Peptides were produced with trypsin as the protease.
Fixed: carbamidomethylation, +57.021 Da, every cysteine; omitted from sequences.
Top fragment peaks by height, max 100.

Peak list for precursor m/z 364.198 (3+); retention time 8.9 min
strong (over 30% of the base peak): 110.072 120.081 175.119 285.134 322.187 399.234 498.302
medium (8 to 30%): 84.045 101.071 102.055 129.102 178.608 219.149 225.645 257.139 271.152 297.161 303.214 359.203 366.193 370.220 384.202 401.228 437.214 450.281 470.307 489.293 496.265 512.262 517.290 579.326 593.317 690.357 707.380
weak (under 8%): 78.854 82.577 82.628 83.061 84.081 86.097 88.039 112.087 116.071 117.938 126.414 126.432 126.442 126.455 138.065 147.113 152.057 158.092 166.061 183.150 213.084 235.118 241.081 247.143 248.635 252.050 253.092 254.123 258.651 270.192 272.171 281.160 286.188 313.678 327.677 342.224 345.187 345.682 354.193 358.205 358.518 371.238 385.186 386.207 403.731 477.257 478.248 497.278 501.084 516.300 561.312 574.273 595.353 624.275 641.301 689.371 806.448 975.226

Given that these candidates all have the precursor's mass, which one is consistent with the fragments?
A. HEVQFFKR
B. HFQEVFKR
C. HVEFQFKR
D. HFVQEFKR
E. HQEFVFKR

Result: D, HFVQEFKR. Ion types: b and y; matched: 6 for A, 9 for B, 6 for C, 14 for D and 6 for E.

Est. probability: 99%
Ions assigned:
y1 175.119
y2 303.214
y3 450.281
y3 2+ 225.645
y4 579.326
y5 707.380
y5 2+ 354.193
y6 806.448
y6 2+ 403.731
y7 2+ 477.257
b2 285.134
b3 384.202
b4 512.262
b5 641.301
y1-NH3 158.092
y2-NH3 286.188
y4-H2O 561.312
y4-H2O 2+ 281.160
y5-H2O 689.371
y5-NH3 690.357
y5-H2O 2+ 345.187
y5-NH3 2+ 345.682
b3-H2O 366.193
b5-NH3 624.275
a2 257.139
precursor-NH3 3+ 358.518
internal FV-CO 219.149
internal FV 247.143
E-H2O immonium 84.045
K-NH3 immonium 84.081
Q immonium 101.071
E immonium 102.055
H immonium 110.072
R-NH3 immonium 112.087
F immonium 120.081